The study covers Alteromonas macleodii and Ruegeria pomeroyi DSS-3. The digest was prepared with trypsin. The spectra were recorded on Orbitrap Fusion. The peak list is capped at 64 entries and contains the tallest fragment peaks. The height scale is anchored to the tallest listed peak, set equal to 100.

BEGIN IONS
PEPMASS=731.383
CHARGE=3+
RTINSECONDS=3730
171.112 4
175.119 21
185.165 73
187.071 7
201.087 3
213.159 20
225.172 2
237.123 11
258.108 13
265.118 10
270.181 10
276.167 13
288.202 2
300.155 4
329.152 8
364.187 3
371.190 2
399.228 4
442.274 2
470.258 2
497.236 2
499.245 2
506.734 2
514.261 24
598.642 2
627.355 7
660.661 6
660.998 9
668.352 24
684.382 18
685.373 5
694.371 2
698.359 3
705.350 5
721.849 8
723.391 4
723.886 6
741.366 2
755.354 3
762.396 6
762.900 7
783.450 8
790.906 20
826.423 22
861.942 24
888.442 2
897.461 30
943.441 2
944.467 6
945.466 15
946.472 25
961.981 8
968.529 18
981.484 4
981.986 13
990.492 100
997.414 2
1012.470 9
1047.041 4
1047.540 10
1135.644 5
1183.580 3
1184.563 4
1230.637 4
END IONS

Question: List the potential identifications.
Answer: VIGEAAAGHRFDGQVGPGQAVR (confidence 0.99)

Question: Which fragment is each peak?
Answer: internal IG (171.112) | y1 (175.119) | a2 (185.165) | internal GE (187.071) | internal EA (201.087) | b2 (213.159) | internal GEA (258.108) | b3 (270.181) | internal IGE (300.155) | internal IGEA (371.190) | b4 (399.228) | b5 (470.258) | y6 (627.355) | y20 3+ (660.661) | y20 3+ isotope (660.998) | y7 (684.382) | y21 3+ (698.359) | b14 2+ (705.350) | y14 2+ (762.396) | y14 2+ isotope (762.900) | y8 (783.450) | y15 2+ (790.906) | y16 2+ (826.423) | y17 2+ (861.942) | y18 2+ (897.461) | y19 2+ (961.981) | y10 (968.529) | y20-H2O 2+ (981.484) | y20-NH3 2+ (981.986) | y20 2+ (990.492) | y21 2+ (1047.041) | y21 2+ isotope (1047.540)